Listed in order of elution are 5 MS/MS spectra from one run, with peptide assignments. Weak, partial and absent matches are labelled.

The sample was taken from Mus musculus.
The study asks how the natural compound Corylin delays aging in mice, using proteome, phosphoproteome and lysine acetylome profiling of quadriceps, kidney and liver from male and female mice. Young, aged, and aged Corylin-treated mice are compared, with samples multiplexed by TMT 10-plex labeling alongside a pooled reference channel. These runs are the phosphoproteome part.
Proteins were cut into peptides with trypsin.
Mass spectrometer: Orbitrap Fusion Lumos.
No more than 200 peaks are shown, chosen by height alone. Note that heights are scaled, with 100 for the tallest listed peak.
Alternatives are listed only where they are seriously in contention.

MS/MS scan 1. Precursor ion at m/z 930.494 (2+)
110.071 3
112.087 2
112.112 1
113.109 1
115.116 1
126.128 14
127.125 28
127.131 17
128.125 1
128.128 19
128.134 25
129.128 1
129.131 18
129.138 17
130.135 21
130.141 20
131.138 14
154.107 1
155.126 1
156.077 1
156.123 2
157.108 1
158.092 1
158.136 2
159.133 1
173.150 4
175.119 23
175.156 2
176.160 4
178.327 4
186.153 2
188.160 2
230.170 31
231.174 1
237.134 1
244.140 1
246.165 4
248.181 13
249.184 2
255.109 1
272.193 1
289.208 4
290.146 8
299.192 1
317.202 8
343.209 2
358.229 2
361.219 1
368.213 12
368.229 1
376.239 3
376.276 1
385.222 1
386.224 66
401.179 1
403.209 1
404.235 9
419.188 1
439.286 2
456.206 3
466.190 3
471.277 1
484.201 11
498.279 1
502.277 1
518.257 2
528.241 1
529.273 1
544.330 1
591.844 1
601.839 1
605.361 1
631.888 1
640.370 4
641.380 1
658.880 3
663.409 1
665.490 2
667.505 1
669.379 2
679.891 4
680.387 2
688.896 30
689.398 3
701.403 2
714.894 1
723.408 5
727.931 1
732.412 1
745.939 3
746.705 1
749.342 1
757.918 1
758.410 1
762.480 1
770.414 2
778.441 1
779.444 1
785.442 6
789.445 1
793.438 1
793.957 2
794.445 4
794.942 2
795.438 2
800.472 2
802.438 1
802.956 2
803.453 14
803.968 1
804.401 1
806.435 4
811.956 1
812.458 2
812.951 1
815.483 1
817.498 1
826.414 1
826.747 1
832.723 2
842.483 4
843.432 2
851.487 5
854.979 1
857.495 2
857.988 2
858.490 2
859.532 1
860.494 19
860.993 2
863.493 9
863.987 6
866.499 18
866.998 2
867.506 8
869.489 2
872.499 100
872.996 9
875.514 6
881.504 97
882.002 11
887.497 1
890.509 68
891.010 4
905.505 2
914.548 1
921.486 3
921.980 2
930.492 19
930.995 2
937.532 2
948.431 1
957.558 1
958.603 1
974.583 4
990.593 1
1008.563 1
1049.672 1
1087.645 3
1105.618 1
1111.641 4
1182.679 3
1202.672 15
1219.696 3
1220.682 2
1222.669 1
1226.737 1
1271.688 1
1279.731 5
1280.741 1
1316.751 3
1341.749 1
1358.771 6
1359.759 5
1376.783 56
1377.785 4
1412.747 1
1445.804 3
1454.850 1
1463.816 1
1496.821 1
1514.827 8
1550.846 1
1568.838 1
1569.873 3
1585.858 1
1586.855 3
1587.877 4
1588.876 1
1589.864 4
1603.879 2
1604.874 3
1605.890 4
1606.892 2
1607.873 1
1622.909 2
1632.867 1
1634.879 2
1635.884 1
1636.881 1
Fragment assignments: 175.119 (y1) | 290.146 (y2) | 419.188 (y3) | 518.257 (y4) | 875.514 (y5) | 974.583 (y6) | 1111.641 (y7) | 1182.679 (y8) | 591.844 (y8^2) | 1279.731 (y9) | 640.370 (y9^2) | 1376.783 (y10) | 688.896 (y10^2) | 317.202 (b1) | 484.201 (b2) | 749.342 (b5) | 843.432 (b11^2) | 157.108 (y1-H2O) | 158.092 (y1-NH3) | 401.179 (y3-H2O) | 957.558 (y6-NH3) | 1358.771 (y10-H2O) | 679.891 (y10-H2O^2) | 1445.804 (y11-H3PO4) | 723.408 (y11-H3PO4^2) | 386.224 (b2-H3PO4) | 466.190 (b2-H2O) | 887.497 (b7-H3PO4) | 794.445 (b11-H3PO4^2) | 289.208 (a1) | 456.206 (a2) | 881.504 (prec-H3PO4^2) | 921.486 (prec-H2O^2) | 930.492 (prec^2) | 237.134 (internal HV) | 403.209 (internal PPAH) | 502.277 (internal PPAHV) | 701.403 (internal K[TMT6plex]VED) | 762.480 (internal PAHVK[TMT6plex]) | 859.532 (internal PPAHVK[TMT6plex]) | 110.071 (Imm-H) | 112.087 (Imm-R-NH3) | 230.170 (tag ion) | 126.128 (tag reporter) | 127.125 (tag reporter) | 127.131 (tag reporter) | 128.125 (tag reporter) | 128.128 (tag reporter) | 128.134 (tag reporter) | 129.128 (tag reporter) | 129.131 (tag reporter) | 129.138 (tag reporter) | 130.135 (tag reporter) | 130.141 (tag reporter) | 131.138 (tag reporter) | 231.174 (tag ion+i) | 680.387 (y10-H2O^2+i) | 689.398 (y10^2+i) | 794.942 (b11-H3PO4^2+i) | 795.438 (b11-H3PO4^2+2i) | 882.002 (prec-H3PO4^2+i) | 921.980 (prec-H2O^2+i) | 930.995 (prec^2+i) | 1280.741 (y9+i) | 1377.785 (y10+i)
Top candidate: [TMT6plex]-SS[Phospho]PPAHVK[TMT6plex]VEDR
Probability: 99%
Monoisotopic mass: 1858.9708 Da; Intensity explained: 56%; Bonds covered: 11 of 11; Order not shown by the fragments: none

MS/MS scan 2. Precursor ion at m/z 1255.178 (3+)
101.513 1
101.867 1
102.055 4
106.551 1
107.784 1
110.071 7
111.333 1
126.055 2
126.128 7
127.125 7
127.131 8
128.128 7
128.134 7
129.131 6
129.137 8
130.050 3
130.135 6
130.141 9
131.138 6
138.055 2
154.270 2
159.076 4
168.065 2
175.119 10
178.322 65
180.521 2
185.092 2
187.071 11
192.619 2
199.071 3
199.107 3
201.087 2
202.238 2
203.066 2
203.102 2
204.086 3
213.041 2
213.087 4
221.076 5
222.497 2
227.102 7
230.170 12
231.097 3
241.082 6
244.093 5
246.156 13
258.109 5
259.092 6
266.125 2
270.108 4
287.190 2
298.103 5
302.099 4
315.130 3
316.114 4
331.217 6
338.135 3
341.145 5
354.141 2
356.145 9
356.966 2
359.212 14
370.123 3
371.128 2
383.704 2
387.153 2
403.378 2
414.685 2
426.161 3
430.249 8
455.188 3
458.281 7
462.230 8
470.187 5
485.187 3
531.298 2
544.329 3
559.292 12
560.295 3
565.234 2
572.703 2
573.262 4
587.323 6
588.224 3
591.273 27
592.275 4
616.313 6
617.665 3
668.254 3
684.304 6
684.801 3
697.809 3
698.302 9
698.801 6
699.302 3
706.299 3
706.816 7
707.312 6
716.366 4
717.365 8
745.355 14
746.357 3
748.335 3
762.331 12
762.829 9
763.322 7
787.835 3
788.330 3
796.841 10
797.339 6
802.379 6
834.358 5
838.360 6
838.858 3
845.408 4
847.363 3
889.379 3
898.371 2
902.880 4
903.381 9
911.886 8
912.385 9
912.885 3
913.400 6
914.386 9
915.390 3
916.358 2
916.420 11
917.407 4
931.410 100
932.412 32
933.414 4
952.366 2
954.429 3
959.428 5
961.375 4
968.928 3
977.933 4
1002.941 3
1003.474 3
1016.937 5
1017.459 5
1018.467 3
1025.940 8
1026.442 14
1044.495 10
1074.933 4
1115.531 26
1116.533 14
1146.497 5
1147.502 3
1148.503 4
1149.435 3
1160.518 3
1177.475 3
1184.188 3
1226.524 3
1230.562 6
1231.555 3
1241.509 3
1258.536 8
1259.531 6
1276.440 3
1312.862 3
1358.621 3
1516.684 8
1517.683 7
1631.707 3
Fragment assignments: 175.119 (y1) | 246.156 (y2) | 462.230 (y4) | 591.273 (y5) | 706.299 (y6) | 834.358 (y8) | 931.410 (y9) | 1044.495 (y10) | 1115.531 (y11) | 1230.562 (y12) | 1358.621 (y13) | 1516.684 (y15) | 1631.707 (y16) | 359.212 (b1) | 430.249 (b2) | 559.292 (b3) | 616.313 (b4) | 745.355 (b5) | 802.379 (b6) | 916.420 (b7) | 1017.459 (b8) | 573.262 (y5-H2O) | 913.400 (y9-H2O) | 914.386 (y9-NH3) | 1258.536 (b11-H3PO4) | 698.302 (b12-H3PO4^2) | 762.331 (b13-H3PO4^2) | 1074.933 (b18-H3PO4^2) | 331.217 (a1) | 531.298 (a3) | 717.365 (a5) | 159.076 (internal TG) | 187.071 (internal EG) | 201.087 (internal AE) | 203.102 (internal TE-CO) | 213.087 (internal TE-H2O) | 231.097 (internal TE) | 244.093 (internal QD) | 258.109 (internal AEG) | 266.125 (internal HQ) | 298.103 (internal EGE-H2O) | 302.099 (internal GDE) | 315.130 (internal QDA) | 316.114 (internal EGE) | 341.145 (internal PAGD) | 387.153 (internal AEGE) | 470.187 (internal PAGDE) | 102.055 (Imm-E) | 110.071 (Imm-H) | 230.170 (tag ion) | 126.128 (tag reporter) | 127.125 (tag reporter) | 127.131 (tag reporter) | 128.128 (tag reporter) | 128.134 (tag reporter) | 129.131 (tag reporter) | 129.137 (tag reporter) | 130.135 (tag reporter) | 130.141 (tag reporter) | 131.138 (tag reporter) | 560.295 (b3+i) | 592.275 (y5+i) | 698.801 (b12-H3PO4^2+i) | 699.302 (b12-H3PO4^2+2i) | 746.357 (b5+i) | 762.829 (b13-H3PO4^2+i) | 915.390 (y9-NH3+i) | 932.412 (y9+i) | 933.414 (y9+2i) | 1018.467 (b8+i) | 1116.533 (y11+i) | 1231.555 (y12+i) | 1259.531 (b11-H3PO4+i) | 1517.683 (y15+i)
Top candidate: [TMT6plex]-EAEGEGNTGS[Phospho]DHQS[Phospho]TELDGTQDAIPAGDESEAR selected as M+1
Probability: 45%
Also possible: [TMT6plex]-EAEGEGNTGS[Phospho]DHQST[Phospho]ELDGTQDAIPAGDESEAR selected as M+1 (confidence 40%); [TMT6plex]-EAEGEGNT[Phospho]GSDHQS[Phospho]TELDGTQDAIPAGDESEAR selected as M+1 (confidence 5%)
The peaks do not settle the modification site.

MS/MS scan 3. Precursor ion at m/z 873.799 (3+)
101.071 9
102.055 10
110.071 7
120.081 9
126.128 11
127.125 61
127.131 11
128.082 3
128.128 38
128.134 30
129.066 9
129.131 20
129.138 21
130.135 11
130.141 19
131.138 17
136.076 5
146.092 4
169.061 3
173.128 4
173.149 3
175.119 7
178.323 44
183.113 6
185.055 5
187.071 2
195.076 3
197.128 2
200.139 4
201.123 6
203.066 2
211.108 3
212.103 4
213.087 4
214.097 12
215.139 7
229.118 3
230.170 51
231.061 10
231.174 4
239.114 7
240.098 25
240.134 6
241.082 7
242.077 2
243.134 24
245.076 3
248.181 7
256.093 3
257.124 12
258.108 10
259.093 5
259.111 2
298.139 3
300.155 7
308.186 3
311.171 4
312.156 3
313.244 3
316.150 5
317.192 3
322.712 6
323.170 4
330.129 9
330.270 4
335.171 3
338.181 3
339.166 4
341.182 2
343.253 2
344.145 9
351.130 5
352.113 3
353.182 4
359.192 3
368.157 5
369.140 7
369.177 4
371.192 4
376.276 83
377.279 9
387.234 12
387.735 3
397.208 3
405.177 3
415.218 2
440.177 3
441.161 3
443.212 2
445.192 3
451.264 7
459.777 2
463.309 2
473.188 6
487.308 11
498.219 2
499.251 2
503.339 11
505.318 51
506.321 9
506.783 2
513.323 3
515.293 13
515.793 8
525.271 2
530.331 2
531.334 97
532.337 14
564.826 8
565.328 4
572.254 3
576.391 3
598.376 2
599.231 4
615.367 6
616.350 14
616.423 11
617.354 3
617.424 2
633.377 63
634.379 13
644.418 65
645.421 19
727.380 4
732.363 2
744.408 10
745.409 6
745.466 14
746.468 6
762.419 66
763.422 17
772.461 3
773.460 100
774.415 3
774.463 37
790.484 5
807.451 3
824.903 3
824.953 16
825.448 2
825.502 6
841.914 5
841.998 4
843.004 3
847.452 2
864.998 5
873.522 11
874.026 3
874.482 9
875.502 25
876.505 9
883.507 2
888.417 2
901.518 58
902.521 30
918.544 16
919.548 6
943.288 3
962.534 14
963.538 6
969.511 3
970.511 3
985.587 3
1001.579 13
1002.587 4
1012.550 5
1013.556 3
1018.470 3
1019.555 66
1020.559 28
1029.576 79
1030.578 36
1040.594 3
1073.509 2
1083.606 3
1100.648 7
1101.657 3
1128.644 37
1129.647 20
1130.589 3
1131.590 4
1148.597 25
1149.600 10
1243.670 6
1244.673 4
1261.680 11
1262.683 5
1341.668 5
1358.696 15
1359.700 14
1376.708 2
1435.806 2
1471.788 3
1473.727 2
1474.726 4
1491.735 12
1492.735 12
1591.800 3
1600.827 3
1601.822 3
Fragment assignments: 376.276 (y1) | 505.318 (y2) | 633.377 (y3) | 317.192 (y3^2) | 762.419 (y4) | 875.502 (y5) | 962.534 (y6) | 1019.555 (y7) | 1148.597 (y8) | 1261.680 (y9) | 1376.708 (y10) | 1491.735 (y11) | 531.334 (b2) | 644.418 (b3) | 322.712 (b3^2) | 773.460 (b4) | 387.234 (b4^2) | 901.518 (b5) | 451.264 (b5^2) | 1029.576 (b6) | 515.293 (b6^2) | 1128.644 (b7) | 564.826 (b7^2) | 1243.670 (b8) | 1358.696 (b9) | 1471.788 (b10) | 1600.827 (b11) | 487.308 (y2-H2O) | 615.367 (y3-H2O) | 616.350 (y3-NH3) | 308.186 (y3-H2O^2) | 744.408 (y4-H2O) | 1130.589 (y8-H2O) | 1473.727 (y11-H2O) | 513.323 (b2-H2O) | 883.507 (b5-H2O) | 1012.550 (b6-NH3) | 506.783 (b6-NH3^2) | 1341.668 (b9-NH3) | 503.339 (a2) | 616.423 (a3) | 745.466 (a4) | 873.522 (a5) | 1001.579 (a6) | 1100.648 (a7) | 169.061 (internal EG-H2O) | 173.128 (internal SL-CO) | 183.113 (internal SL-H2O) | 187.071 (internal EG) | 201.123 (internal SL) | 203.066 (internal DD-CO) | 215.139 (internal LE-CO) | 229.118 (internal DL) | 231.061 (internal DD) | 240.098 (internal EQ-H2O) | 243.134 (internal LE) | 257.124 (internal QQ) | 258.108 (internal EQ) | 300.155 (internal LEG) | 330.129 (internal VDD) | 344.145 (internal DDL) | 353.182 (internal LEQ-H2O) | 371.192 (internal LEQ) | 443.212 (internal VDDL) | 473.188 (internal DDLE) | 499.251 (internal LEQQ) | 101.071 (Imm-Q) | 102.055 (Imm-E) | 230.170 (tag ion) | 126.128 (tag reporter) | 127.125 (tag reporter) | 127.131 (tag reporter) | 128.128 (tag reporter) | 128.134 (tag reporter) | 129.131 (tag reporter) | 129.138 (tag reporter) | 130.135 (tag reporter) | 130.141 (tag reporter) | 131.138 (tag reporter) | 231.174 (tag ion+i) | 259.111 (internal EQ+i) | 377.279 (y1+i) | 387.735 (b4^2+i) | 506.321 (y2+i) | 515.793 (b6^2+i) | 532.337 (b2+i) | 565.328 (b7^2+i) | 617.354 (y3-NH3+i) | 617.424 (a3+i) | 634.379 (y3+i) | 645.421 (b3+i) | 745.409 (y4-H2O+i) | 746.468 (a4+i) | 763.422 (y4+i) | 774.463 (b4+i) | 876.505 (y5+i) | 902.521 (b5+i) | 963.538 (y6+i) | 1002.587 (a6+i) | 1013.556 (b6-NH3+i) | 1020.559 (y7+i) | 1030.578 (b6+i) | 1101.657 (a7+i) | 1129.647 (b7+i) | 1149.600 (y8+i) | 1244.673 (b8+i) | 1262.683 (y9+i) | 1359.700 (b9+i) | 1474.726 (y11-H2O+i) | 1492.735 (y11+i) | 1601.822 (b11+i)
Top candidate: [TMT6plex]-TK[Lactyl]LEQQVDDLEGSLEQEK[TMT6plex]
Probability: 75%
Also possible: something unlisted (confidence 25%)

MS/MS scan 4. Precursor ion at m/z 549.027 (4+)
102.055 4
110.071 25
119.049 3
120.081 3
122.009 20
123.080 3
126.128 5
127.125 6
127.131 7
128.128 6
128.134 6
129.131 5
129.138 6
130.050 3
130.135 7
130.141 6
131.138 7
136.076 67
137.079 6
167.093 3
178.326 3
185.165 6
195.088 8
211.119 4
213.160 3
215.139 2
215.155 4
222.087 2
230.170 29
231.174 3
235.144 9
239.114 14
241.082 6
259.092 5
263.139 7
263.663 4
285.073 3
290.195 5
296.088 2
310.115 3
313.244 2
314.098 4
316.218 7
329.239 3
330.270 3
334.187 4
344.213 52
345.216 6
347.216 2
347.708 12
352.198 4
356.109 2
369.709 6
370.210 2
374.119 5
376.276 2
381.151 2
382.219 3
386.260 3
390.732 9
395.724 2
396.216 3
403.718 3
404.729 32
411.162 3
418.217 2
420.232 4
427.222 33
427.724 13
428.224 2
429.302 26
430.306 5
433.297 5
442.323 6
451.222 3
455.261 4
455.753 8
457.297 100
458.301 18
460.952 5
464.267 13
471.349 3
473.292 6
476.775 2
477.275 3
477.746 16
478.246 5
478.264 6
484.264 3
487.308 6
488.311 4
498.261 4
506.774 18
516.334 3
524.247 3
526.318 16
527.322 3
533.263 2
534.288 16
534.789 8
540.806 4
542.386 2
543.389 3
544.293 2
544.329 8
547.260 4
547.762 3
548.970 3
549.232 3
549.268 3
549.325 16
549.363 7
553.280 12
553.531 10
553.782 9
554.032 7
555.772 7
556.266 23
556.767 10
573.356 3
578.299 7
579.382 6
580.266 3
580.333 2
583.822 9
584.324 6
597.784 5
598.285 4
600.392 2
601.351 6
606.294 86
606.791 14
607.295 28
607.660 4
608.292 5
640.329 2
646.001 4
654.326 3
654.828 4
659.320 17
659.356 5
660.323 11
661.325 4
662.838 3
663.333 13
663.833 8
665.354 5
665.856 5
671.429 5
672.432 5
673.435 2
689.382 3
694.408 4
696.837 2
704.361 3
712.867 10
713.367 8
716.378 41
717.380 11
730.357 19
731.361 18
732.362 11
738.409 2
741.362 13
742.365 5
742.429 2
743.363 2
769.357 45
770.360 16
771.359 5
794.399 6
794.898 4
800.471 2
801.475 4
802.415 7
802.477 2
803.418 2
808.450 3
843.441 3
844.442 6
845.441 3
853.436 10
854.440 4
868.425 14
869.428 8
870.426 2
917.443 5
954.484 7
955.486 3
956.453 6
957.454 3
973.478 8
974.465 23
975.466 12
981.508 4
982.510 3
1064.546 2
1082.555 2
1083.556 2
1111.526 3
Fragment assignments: 259.092 (y2) | 374.119 (y3) | 802.415 (y5) | 917.443 (y6) | 974.465 (y7) | 1111.526 (y8) | 556.266 (y8^2) | 663.333 (y10^2) | 712.867 (y11^2) | 794.399 (y12^2) | 344.213 (b1) | 457.297 (b2) | 606.294 (b3) | 769.357 (b4) | 868.425 (b5) | 981.508 (b6) | 1082.555 (b7) | 130.050 (y1-H2O) | 241.082 (y2-H2O) | 356.109 (y3-H2O) | 713.367 (y4-H2O) | 956.453 (y7-H2O) | 547.260 (y8-H2O^2) | 597.784 (y9-H2O^2) | 654.326 (y10-H2O^2) | 1064.546 (b7-H2O) | 316.218 (a1) | 429.302 (a2) | 578.299 (a3) | 741.362 (a4) | 167.093 (internal HG-CO) | 185.165 (internal VI-CO) | 195.088 (internal HG) | 211.119 (internal TH-CO) | 213.160 (internal VI) | 215.139 (internal IT) | 235.144 (internal YV-CO) | 239.114 (internal TH) | 263.139 (internal YV) | 310.115 (internal HGD) | 334.187 (internal ITH-H2O) | 352.198 (internal ITH) | 381.151 (internal HGDA) | 411.162 (internal THGD) | 473.292 (internal K[TMT6plex]D) | 477.275 (internal YVIT) | 544.329 (internal DAK[TMT6plex]) | 584.324 (internal K[TMT6plex]DQ[Ammonia-loss]) | 601.351 (internal GDAK[TMT6plex]) | 659.356 (internal DAK[TMT6plex]D) | 102.055 (Imm-E) | 110.071 (Imm-H) | 136.076 (Imm-Y) | 230.170 (tag ion) | 126.128 (tag reporter) | 127.125 (tag reporter) | 127.131 (tag reporter) | 128.128 (tag reporter) | 128.134 (tag reporter) | 129.131 (tag reporter) | 129.138 (tag reporter) | 130.135 (tag reporter) | 130.141 (tag reporter) | 131.138 (tag reporter) | 137.079 (Imm-Y+i) | 231.174 (tag ion+i) | 345.216 (b1+i) | 430.306 (a2+i) | 458.301 (b2+i) | 547.762 (y8-H2O^2+i) | 556.767 (y8^2+i) | 598.285 (y9-H2O^2+i) | 607.295 (b3+i) | 654.828 (y10-H2O^2+i) | 663.833 (y10^2+i) | 742.365 (a4+i) | 743.363 (a4+2i) | 770.360 (b4+i) | 771.359 (b4+2i) | 794.898 (y12^2+i) | 803.418 (y5+i) | 869.428 (b5+i) | 870.426 (b5+2i) | 957.454 (y7-H2O+i) | 975.466 (y7+i) | 982.510 (b6+i) | 1083.556 (b7+i)
Top candidate: [TMT6plex]-NIC[Methylthio]YVITHGDAK[TMT6plex]DQ[Ammonia-loss]E
Probability: 75%
Also possible: something unlisted (confidence 25%)

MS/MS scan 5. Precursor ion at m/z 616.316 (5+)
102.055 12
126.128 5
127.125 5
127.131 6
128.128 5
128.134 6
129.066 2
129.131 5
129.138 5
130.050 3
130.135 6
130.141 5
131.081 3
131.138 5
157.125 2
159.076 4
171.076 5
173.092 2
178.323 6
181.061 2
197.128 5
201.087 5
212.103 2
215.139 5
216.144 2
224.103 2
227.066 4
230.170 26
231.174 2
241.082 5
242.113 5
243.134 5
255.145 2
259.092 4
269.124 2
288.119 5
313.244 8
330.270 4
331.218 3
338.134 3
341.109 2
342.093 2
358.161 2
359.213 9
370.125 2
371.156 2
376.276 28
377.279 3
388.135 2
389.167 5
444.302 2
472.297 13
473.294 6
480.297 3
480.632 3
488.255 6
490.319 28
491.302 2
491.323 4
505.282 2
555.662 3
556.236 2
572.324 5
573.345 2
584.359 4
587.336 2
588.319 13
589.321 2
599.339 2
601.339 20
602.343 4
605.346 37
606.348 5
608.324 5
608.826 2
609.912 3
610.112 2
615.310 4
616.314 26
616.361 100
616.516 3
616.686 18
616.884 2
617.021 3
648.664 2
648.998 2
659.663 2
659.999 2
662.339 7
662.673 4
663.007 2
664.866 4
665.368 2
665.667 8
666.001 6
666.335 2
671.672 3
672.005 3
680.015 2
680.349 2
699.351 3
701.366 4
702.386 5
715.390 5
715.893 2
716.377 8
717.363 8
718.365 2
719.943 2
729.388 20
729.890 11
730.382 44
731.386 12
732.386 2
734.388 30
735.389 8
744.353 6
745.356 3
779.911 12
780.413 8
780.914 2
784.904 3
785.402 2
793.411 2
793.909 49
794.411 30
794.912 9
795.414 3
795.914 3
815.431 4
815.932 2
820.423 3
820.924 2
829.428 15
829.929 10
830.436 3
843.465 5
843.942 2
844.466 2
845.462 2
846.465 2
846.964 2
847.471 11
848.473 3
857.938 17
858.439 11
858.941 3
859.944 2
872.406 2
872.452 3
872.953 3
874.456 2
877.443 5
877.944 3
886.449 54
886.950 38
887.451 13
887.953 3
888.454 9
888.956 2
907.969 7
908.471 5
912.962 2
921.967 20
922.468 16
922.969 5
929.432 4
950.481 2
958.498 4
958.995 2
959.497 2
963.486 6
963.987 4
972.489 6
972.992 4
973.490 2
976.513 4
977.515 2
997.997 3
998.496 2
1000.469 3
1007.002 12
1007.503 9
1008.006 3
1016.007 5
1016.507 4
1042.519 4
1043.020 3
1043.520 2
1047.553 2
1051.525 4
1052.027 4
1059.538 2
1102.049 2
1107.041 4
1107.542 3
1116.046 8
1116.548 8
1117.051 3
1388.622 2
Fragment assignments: 376.276 (y1) | 490.319 (y2) | 359.213 (b1) | 472.297 (b2) | 601.339 (b3) | 730.382 (b4) | 843.465 (b5) | 1059.538 (b7) | 608.324 (b8^2) | 664.866 (b9^2) | 729.388 (b10^2) | 793.909 (b11^2) | 829.428 (b12^2) | 857.938 (b13^2) | 886.449 (b14^2) | 921.967 (b15^2) | 972.489 (b16^2) | 1016.007 (b17^2) | 1051.525 (b18^2) | 1107.041 (b19^2) | 473.294 (y2-NH3) | 784.904 (b11-H2O^2) | 820.423 (b12-H2O^2) | 877.443 (b14-H2O^2) | 912.962 (b15-H2O^2) | 963.486 (b16-H2O^2) | 1007.002 (b17-H2O^2) | 1042.519 (b18-H2O^2) | 331.218 (a1) | 444.302 (a2) | 573.345 (a3) | 702.386 (a4) | 616.314 (prec^5) | 129.066 (internal AG) | 131.081 (internal SA-CO) | 159.076 (internal SA) | 173.092 (internal AT) | 201.087 (internal EA) | 215.139 (internal LE-CO) | 241.082 (internal EE-H2O) | 243.134 (internal LE) | 259.092 (internal EE) | 371.156 (internal TSAQ[Ammonia-loss]) | 102.055 (Imm-E) | 230.170 (tag ion) | 126.128 (tag reporter) | 127.125 (tag reporter) | 127.131 (tag reporter) | 128.128 (tag reporter) | 128.134 (tag reporter) | 129.131 (tag reporter) | 129.138 (tag reporter) | 130.135 (tag reporter) | 130.141 (tag reporter) | 131.138 (tag reporter) | 216.144 (internal LE-CO+i) | 231.174 (tag ion+i) | 377.279 (y1+i) | 491.323 (y2+i) | 602.343 (b3+i) | 608.826 (b8^2+i) | 616.516 (prec^5+i) | 665.368 (b9^2+i) | 729.890 (b10^2+i) | 731.386 (b4+i) | 732.386 (b4+2i) | 785.402 (b11-H2O^2+i) | 794.411 (b11^2+i) | 794.912 (b11^2+2i) | 795.414 (b11^2+3i) | 820.924 (b12-H2O^2+i) | 829.929 (b12^2+i) | 830.436 (b12^2+2i) | 844.466 (b5+i) | 845.462 (b5+2i) | 846.465 (b5+3i) | 858.439 (b13^2+i) | 858.941 (b13^2+2i) | 877.944 (b14-H2O^2+i) | 886.950 (b14^2+i) | 887.451 (b14^2+2i) | 887.953 (b14^2+3i) | 922.468 (b15^2+i) | 922.969 (b15^2+2i) | 963.987 (b16-H2O^2+i) | 972.992 (b16^2+i) | 973.490 (b16^2+2i) | 1007.503 (b17-H2O^2+i) | 1008.006 (b17-H2O^2+2i) | 1016.507 (b17^2+i) | 1043.020 (b18-H2O^2+i) | 1043.520 (b18-H2O^2+2i) | 1052.027 (b18^2+i) | 1107.542 (b19^2+i)
Top candidate: [TMT6plex]-ELEEISERLEEAGGATSAQ[Ammonia-loss]VEM[Oxidation]NK[TMT6plex]
Probability: 75%
Also possible: something unlisted (confidence 25%)